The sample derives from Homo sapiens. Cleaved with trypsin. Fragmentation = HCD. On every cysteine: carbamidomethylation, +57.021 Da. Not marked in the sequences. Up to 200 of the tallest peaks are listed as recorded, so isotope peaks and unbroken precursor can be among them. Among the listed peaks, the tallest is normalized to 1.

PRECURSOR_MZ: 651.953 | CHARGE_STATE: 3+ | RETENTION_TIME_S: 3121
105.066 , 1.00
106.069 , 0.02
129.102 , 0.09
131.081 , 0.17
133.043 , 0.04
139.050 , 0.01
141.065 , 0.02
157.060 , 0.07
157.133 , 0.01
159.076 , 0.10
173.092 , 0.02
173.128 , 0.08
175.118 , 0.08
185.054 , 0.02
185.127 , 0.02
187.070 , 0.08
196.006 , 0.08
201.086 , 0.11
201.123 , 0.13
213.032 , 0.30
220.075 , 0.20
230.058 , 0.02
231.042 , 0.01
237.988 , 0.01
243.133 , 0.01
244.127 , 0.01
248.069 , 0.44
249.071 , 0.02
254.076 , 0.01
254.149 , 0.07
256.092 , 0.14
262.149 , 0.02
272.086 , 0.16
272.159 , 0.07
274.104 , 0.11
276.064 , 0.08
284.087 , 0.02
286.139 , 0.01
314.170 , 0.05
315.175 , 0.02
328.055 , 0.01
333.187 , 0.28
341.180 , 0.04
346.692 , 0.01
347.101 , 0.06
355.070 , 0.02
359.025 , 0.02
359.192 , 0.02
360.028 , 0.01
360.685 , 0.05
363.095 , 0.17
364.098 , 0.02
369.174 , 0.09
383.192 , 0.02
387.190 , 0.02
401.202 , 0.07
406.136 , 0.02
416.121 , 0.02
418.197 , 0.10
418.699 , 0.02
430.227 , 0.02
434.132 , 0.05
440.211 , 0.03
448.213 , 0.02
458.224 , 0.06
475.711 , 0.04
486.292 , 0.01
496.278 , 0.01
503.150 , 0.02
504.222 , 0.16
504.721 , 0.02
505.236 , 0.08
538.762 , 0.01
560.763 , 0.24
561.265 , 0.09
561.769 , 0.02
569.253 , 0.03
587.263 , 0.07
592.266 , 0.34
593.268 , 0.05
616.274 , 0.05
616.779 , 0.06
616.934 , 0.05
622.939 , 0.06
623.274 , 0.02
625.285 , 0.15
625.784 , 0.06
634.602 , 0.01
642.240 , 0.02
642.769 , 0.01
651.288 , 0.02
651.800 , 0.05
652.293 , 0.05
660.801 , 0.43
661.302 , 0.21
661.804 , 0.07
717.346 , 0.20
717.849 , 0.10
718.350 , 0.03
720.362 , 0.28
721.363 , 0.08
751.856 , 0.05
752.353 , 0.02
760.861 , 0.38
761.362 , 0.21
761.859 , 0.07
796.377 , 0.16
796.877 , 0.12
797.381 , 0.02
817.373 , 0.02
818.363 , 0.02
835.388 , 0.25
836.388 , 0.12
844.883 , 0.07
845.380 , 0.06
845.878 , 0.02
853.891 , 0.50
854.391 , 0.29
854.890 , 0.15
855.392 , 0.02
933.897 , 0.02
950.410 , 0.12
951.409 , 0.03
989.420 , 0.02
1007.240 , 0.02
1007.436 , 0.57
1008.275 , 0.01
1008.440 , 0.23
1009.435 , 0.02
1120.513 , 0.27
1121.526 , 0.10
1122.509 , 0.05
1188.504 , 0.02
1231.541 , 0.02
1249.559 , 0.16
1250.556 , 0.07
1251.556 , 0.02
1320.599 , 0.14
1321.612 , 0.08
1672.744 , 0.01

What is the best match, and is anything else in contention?
SCDASLAELGDDKSGDASR (high)

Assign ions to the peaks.
mz,ion
175.118,y1
262.149,y2
333.187,y3
448.213,y4
505.236,y5
592.266,y6
720.362,y7
360.685,y7 2+
835.388,y8
418.197,y8 2+
950.410,y9
475.711,y9 2+
1007.436,y10
504.222,y10 2+
1120.513,y11
560.763,y11 2+
1249.559,y12
625.285,y12 2+
1320.599,y13
660.801,y13 2+
717.346,y14 2+
760.861,y15 2+
796.377,y16 2+
853.891,y17 2+
622.939,y18 3+
248.069,b2
363.095,b3
434.132,b4
315.175,y3-H2O
817.373,y8-H2O
818.363,y8-NH3
989.420,y10-H2O
1231.541,y12-H2O
616.274,y12-H2O 2+
751.856,y15-H2O 2+
844.883,y17-H2O 2+
230.058,b2-H2O
416.121,b4-H2O
503.150,b5-H2O
220.075,a2
406.136,a4
131.081,AS-CO internal
141.065,AS-H2O internal
157.133,LA-CO internal
159.076,AS internal
173.092,AE-CO internal
173.128,SL-CO internal
185.127,LA internal
187.070,DA internal
201.086,AE internal
201.123,SL internal
243.133,EL internal
244.127,DK internal
254.149,ASL-H2O internal
256.092,DAS-H2O internal
272.159,ASL internal
274.104,DAS internal
276.064,CD internal
286.139,LGD internal
314.170,LAE internal
347.101,CDA internal
401.202,SLAE internal
133.043,Imm-C(cam)
249.071,b2 isotope
364.098,b3 isotope
418.699,y8 2+ isotope
504.721,y10 2+ isotope
561.265,y11 2+ isotope
561.769,y11 2+ 2nd isotope
593.268,y6 isotope
616.779,y12-H2O 2+ isotope
623.274,y18 3+ isotope
625.784,y12 2+ isotope
661.302,y13 2+ isotope
661.804,y13 2+ 2nd isotope
717.849,y14 2+ isotope
718.350,y14 2+ 2nd isotope
721.363,y7 isotope
752.353,y15-H2O 2+ isotope
761.362,y15 2+ isotope
761.859,y15 2+ 2nd isotope
796.877,y16 2+ isotope
797.381,y16 2+ 2nd isotope
836.388,y8 isotope
845.380,y17-H2O 2+ isotope
845.878,y17-H2O 2+ 2nd isotope
854.391,y17 2+ isotope
854.890,y17 2+ 2nd isotope
855.392,y17 2+ 3rd isotope
951.409,y9 isotope
1008.440,y10 isotope
1009.435,y10 2nd isotope
1121.526,y11 isotope
1250.556,y12 isotope
1251.556,y12 2nd isotope
1321.612,y13 isotope